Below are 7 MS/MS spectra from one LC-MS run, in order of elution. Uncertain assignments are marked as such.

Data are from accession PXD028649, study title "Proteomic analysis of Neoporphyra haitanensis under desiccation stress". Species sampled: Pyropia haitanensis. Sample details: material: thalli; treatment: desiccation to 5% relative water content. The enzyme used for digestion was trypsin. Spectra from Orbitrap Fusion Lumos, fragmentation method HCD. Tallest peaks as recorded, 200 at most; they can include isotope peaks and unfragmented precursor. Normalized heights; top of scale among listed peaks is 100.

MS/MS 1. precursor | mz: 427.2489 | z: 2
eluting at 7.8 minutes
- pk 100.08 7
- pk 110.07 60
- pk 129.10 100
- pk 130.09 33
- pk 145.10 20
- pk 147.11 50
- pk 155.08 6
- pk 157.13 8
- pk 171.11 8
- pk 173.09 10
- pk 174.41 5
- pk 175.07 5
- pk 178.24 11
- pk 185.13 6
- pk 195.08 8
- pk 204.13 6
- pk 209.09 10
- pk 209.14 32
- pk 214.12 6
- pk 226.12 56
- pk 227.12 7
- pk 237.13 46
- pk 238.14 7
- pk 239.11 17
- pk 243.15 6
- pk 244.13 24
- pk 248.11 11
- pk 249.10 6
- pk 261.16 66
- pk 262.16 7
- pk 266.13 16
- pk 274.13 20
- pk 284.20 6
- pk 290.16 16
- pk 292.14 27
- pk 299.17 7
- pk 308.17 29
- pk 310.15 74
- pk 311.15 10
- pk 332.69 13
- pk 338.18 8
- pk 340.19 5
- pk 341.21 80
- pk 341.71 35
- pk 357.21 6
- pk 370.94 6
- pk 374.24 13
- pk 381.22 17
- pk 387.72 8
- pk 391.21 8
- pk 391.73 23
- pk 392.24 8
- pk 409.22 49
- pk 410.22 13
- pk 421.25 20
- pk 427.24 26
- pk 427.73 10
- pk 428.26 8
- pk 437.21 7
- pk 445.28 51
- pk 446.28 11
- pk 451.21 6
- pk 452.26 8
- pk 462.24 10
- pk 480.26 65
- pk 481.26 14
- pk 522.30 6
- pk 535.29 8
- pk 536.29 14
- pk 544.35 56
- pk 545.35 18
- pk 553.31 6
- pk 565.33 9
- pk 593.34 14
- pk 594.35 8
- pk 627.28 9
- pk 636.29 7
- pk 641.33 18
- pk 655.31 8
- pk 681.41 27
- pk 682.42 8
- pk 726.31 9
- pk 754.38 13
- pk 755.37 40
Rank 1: ATHVAINK (99%)
Annotation:
imm H: 110.07
y1-18: 129.10
y1-17: 130.09
a2: 145.10
y1: 147.11
b2-18: 155.08
internal AI-28: 157.13
internal VA: 171.11
b2: 173.09
internal AI: 185.13
internal HV-28: 209.14
internal HV: 237.13
internal HV+i: 238.14
internal TH: 239.11
y2-18: 243.15
y2-17: 244.13
y2: 261.16
y2+i: 262.16
internal VAI: 284.20
b3-18: 292.14
internal AIN: 299.17
internal HVA: 308.17
b3: 310.15
b3+i: 311.15
y6-17^2: 332.69
internal THV: 338.18
y6^2: 341.21
y6^2+i: 341.71
y3-17: 357.21
y3: 374.24
a4: 381.22
b4-18: 391.21
y7^2: 391.73
y7^2+i: 392.24
b4: 409.22
b4+i: 410.22
internal HVAI: 421.25
y4: 445.28
y4+i: 446.28
b5-18: 462.24
b5: 480.26
b5+i: 481.26
y5: 544.35
y5+i: 545.35
b6: 593.34
y6: 681.41

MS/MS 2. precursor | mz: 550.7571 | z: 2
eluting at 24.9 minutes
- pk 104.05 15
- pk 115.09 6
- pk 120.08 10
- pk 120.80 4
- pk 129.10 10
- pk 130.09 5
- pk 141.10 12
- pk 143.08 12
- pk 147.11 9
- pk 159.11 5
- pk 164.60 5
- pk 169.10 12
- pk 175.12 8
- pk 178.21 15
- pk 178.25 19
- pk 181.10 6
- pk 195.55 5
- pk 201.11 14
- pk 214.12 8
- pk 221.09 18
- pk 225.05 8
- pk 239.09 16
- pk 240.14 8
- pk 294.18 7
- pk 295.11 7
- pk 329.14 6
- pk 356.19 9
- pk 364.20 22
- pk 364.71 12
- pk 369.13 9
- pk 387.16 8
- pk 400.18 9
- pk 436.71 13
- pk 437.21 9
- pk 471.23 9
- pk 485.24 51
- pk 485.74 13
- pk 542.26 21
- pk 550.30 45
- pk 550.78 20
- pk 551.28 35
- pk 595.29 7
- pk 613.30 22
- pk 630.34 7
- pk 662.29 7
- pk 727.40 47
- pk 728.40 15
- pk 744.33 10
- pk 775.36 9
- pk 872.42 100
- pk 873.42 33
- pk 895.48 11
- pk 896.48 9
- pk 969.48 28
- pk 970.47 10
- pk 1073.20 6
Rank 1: MPPLADYSGK with a sodium ion in place of a proton (+21.982 Da); the site is not settled (90%)
Annotation:
imm M: 104.05
y1-18: 129.10
y1-17: 130.09
y1: 147.11
a2: 201.11
y8^2: 436.71
y8^2+i: 437.21
y9^2: 485.24
y6: 662.29
y7: 775.36
y8: 872.42
y8+i: 873.42
y9: 969.48
y9+i: 970.47

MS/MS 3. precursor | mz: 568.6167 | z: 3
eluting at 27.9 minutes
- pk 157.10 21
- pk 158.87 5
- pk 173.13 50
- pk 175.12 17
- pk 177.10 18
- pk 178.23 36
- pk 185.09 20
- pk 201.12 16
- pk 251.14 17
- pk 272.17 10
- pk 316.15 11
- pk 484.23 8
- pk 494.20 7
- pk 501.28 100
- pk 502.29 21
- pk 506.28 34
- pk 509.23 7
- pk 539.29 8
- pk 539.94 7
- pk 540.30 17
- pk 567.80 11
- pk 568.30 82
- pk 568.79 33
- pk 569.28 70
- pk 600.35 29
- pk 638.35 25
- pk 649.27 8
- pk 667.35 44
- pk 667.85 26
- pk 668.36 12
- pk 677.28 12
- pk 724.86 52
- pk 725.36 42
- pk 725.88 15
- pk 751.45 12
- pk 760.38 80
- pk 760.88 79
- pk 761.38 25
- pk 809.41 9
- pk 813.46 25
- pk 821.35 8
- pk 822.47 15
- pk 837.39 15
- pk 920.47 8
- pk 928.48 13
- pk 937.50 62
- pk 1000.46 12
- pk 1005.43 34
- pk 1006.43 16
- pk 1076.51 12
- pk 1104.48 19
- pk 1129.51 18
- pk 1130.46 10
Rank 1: SPADGGGLVDGGVVPQTR + a sodium ion in place of a proton (+21.982 Da) (site open) (90%)
Annotation:
a2: 157.10
y1: 175.12
b2: 185.09
y4^2: 251.14
y4: 501.28
y4+i: 502.29
y5: 600.35
b8: 677.28
y15^2: 724.86
y15^2+i: 725.36
y16^2: 760.38
y16^2+i: 760.88
y16^2+2i: 761.38
y8: 813.46
y9: 928.48
b12: 1005.43
b12+i: 1006.43
b13: 1104.48

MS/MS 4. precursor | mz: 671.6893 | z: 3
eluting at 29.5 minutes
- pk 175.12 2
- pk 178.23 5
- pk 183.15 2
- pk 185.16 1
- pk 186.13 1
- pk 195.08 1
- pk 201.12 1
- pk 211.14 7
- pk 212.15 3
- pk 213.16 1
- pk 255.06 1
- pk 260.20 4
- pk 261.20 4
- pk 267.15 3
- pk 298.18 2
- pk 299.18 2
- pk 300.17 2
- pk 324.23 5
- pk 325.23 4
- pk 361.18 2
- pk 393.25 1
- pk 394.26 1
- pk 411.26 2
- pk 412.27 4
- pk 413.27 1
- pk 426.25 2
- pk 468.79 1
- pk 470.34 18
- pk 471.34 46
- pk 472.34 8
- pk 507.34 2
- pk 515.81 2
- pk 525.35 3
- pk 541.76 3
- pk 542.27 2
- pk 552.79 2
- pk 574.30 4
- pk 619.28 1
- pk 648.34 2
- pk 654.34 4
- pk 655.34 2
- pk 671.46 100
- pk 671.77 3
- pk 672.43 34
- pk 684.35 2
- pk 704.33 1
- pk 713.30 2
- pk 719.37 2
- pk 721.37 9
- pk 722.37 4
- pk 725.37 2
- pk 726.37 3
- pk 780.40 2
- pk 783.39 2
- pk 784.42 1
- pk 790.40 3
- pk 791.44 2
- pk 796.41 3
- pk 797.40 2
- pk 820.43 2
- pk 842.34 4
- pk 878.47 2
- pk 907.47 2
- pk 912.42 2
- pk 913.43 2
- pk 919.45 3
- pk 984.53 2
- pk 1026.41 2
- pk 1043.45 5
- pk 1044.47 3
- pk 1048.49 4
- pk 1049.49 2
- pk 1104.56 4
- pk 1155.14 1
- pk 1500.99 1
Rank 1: LVELHAQSPEIAAGVHEGR (90%)
Annotation:
y1: 175.12
a2: 185.16
b2: 213.16
y3: 361.18
b10^2: 552.79
y6: 654.34
y6+i: 655.34
y7: 725.37
b7: 791.44
y8: 796.41
b8: 878.47
b10: 1104.56

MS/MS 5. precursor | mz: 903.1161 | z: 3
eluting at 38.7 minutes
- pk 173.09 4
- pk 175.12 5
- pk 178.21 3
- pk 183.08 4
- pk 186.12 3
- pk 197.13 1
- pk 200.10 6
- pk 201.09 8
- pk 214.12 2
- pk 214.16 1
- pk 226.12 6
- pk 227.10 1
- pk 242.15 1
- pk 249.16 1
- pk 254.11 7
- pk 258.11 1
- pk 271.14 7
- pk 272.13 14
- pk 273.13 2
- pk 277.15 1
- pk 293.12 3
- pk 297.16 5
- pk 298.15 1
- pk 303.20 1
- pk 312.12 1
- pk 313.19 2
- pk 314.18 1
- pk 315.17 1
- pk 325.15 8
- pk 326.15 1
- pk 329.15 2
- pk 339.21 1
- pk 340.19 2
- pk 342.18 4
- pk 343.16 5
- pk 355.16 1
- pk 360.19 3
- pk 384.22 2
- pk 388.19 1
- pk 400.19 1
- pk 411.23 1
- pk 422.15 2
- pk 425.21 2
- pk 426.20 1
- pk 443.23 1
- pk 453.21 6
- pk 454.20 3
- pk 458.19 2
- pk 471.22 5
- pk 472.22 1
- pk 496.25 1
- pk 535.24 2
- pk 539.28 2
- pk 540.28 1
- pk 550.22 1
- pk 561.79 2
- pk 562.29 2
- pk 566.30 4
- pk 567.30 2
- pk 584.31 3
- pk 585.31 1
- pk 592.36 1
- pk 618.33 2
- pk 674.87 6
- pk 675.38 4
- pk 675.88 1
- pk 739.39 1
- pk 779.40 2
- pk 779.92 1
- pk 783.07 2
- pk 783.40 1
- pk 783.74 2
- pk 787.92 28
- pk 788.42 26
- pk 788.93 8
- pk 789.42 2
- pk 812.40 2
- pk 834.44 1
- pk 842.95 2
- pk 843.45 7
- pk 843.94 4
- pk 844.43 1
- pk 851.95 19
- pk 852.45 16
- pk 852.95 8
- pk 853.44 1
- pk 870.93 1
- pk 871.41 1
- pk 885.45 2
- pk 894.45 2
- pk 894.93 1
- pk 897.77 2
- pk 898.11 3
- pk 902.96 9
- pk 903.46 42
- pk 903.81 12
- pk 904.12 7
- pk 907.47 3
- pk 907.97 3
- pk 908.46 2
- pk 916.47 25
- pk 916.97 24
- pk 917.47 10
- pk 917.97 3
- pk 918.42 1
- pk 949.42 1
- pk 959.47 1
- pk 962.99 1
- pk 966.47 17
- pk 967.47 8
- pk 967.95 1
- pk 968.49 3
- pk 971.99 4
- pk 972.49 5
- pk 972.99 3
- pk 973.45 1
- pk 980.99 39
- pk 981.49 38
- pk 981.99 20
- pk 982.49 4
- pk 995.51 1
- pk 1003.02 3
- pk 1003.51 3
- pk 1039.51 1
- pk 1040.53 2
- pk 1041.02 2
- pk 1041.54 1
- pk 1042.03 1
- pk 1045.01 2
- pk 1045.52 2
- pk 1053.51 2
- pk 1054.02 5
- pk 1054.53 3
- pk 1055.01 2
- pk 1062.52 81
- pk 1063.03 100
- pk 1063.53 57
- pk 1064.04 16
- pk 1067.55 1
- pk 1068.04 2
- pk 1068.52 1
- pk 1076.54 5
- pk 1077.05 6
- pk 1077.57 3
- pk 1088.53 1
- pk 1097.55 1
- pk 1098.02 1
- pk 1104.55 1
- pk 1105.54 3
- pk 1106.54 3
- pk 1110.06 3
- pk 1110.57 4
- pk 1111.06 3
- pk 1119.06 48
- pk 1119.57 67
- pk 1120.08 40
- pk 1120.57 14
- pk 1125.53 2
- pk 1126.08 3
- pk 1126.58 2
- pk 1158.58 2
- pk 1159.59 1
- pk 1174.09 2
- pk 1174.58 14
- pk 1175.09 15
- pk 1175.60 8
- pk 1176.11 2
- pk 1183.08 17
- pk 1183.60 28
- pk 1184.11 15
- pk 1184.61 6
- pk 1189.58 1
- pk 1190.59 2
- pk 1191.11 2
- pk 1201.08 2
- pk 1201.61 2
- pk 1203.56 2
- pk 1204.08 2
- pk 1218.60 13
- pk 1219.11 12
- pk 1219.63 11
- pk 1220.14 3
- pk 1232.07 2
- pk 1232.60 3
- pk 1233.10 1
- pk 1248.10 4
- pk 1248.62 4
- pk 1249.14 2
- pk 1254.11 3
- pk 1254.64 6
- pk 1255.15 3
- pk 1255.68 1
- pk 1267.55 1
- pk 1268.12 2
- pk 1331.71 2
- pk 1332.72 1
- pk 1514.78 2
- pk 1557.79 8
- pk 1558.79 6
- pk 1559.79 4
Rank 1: none found

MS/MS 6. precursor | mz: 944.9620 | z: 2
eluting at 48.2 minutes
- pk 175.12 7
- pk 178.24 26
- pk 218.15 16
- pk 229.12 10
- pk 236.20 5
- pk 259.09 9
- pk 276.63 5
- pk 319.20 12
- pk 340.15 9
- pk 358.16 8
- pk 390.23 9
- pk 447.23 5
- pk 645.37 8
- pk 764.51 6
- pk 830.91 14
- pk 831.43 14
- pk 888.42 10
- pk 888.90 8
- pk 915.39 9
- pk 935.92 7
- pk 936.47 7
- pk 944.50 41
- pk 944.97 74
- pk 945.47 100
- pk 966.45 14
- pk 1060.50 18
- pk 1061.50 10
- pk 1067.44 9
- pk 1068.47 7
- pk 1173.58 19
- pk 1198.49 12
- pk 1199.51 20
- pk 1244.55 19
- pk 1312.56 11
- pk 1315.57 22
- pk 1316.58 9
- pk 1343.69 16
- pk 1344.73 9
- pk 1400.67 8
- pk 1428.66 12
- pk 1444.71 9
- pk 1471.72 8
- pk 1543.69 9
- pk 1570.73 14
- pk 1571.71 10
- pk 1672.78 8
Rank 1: LDESTGLIDYDALAATAK plus a sodium ion in place of a proton (+21.982 Da), site not determined (90%)
Annotation:
y2: 218.15
b2: 229.12
y3: 319.20
b3-18: 340.15
b3: 358.16
y4: 390.23
y16^2: 830.91
y17^2: 888.42
precursor-17^2: 936.47
precursor^2: 944.97
precursor^2+i: 945.47
b9: 966.45
y10: 1060.50
y10+i: 1061.50
y11: 1173.58
b11: 1244.55
b12: 1315.57
y13: 1343.69
b13: 1428.66
y14: 1444.71
b15: 1570.73

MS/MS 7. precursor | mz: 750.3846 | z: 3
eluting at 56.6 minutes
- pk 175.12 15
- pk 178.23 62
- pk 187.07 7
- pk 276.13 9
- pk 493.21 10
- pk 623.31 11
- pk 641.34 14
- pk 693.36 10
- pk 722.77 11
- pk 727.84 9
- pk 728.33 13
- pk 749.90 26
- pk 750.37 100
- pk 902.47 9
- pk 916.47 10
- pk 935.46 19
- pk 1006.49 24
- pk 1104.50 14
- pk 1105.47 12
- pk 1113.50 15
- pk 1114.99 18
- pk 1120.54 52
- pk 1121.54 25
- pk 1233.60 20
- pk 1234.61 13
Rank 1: QTNPSLFQVINANQEEFLR selected as M+1 (90%)
Annotation:
y1: 175.12
internal FQ: 276.13
b6-18: 623.31
b6: 641.34
y5: 693.36
b8: 916.47
y7: 935.46
y8: 1006.49
y9: 1120.54
y9+i: 1121.54
y10: 1233.60
y10+i: 1234.61